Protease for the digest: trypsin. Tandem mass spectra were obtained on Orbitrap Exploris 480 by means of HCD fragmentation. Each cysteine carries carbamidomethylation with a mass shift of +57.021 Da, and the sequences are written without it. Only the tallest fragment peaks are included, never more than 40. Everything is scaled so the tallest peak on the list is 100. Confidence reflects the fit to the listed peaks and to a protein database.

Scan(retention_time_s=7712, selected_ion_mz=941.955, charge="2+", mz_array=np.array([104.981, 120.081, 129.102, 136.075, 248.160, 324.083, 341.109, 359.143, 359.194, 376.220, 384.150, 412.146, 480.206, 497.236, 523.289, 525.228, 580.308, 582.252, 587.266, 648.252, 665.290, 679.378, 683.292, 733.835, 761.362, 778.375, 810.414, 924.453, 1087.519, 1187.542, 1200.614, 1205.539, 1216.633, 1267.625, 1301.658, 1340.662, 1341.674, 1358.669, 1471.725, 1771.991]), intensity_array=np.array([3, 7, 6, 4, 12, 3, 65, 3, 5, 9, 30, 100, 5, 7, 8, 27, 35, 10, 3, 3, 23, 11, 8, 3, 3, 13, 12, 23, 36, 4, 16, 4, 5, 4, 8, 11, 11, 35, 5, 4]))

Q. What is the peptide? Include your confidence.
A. {"[Gln->pyro-Glu]-QDNALGTLYNMVGFQTK": 0.99}

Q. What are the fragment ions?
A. 412.146 b4, 341.109 b3, 1087.519 y9, 1358.669 y12, 580.308 y5, 384.150 a4, 525.228 b5, 924.453 y8, 665.290 b7-H2O, 1200.614 y10, 778.375 b8-H2O, 810.414 y7, 248.160 y2, 1341.674 y12-NH3, 679.378 y6, 1340.662 y12-H2O, 582.252 b6, 376.220 y3, 683.292 b7, 1301.658 y11, 523.289 y4, 120.081 F immonium, 497.236 a5, 129.102 y1-H2O, 359.194 y3-NH3, 136.075 Y immonium, 324.083 b3-NH3

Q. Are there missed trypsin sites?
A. The peptide contains none.

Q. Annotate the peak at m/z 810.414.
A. m/z 810.414 is identified as y7, representing the last 7 residues (MVGFQTK), charge 1+.

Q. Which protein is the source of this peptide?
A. Methylenetetrahydrofolate--tRNA-(uracil-5-)-methyltransferase TrmFO (trmFO, Q1MHL2, Rhizobium johnstonii), residues 281 to 297; it is shared, with other genes numbering 1.